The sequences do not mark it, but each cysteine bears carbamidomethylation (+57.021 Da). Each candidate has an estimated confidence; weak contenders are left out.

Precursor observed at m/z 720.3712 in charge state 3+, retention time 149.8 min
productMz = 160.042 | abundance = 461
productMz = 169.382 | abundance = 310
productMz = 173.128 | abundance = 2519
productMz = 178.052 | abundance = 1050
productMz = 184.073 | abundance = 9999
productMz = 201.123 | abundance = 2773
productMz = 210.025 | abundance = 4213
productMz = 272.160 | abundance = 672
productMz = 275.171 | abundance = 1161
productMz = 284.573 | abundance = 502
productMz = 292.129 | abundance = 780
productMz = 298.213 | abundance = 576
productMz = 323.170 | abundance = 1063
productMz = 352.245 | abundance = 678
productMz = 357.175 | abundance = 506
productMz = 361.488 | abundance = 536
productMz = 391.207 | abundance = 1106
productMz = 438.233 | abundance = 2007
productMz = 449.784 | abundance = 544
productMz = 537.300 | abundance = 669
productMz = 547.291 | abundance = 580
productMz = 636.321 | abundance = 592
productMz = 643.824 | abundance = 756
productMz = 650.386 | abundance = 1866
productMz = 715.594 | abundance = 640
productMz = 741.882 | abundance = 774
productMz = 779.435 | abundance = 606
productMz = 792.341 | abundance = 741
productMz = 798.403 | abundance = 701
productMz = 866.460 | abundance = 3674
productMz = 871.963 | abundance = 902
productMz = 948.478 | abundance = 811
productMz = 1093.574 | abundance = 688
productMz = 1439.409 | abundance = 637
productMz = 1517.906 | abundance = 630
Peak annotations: {"y3": 275.171, "y4": 438.233, "y5": 537.300, "y6": 650.386, "y7": 779.435, "y8": 866.460, "y10": 1093.574, "y10++": 547.291, "b2": 201.123, "b3": 272.160, "a2": 173.128, "YGA internal": 292.129, "NEI internal": 357.175}
Proposed peptides:
* SLAFNEIYQNISELVYGAK (confident, 99%)
Theoretical neutral mass: 2158.0946 Da; Mass error: -1.3 ppm; Bonds covered: 9 of 18; From protein: Antithrombin-III (antithrombin, Q9PTA8); Precursor neutral mass: 2158.092 Da

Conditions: Sample source (organism): Salmo salar. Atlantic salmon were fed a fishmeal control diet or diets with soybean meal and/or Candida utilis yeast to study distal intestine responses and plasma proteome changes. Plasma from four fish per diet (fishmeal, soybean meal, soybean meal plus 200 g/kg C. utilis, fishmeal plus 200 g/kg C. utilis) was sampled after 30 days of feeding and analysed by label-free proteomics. Sample details: material: blood plasma. Proteolysis: trypsin. Instrument used: Q Exactive.